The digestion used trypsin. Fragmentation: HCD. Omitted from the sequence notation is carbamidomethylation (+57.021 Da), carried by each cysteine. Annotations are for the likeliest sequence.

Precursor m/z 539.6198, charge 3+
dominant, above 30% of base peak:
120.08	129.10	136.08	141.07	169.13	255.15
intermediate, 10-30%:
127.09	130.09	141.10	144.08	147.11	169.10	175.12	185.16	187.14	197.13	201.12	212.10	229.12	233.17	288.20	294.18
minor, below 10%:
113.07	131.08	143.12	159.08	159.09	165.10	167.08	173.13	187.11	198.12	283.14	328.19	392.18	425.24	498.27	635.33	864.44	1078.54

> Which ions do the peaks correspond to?
147.11: y1
294.18: y2
498.27: y4
635.33: y5
864.44: y7
1078.54: y9
159.08: b2
129.10: y1-H2O
130.09: y1-NH3
141.07: b2-H2O
212.10: b3-H2O
131.08: a2
328.19: internal VID
425.24: internal PVID
120.08: imm F

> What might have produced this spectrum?
  GTAPVIDVTQHGFFK - 0.99

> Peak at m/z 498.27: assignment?
Identity of m/z 498.27: y4 - the last 4 residues (GFFK), charge 1+.

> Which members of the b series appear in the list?
b2.

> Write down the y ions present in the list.
y1, y2, y4, y5, y7 and y9.

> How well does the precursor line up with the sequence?
Calculated m/z 539.6192 implies an error of +1.1 ppm.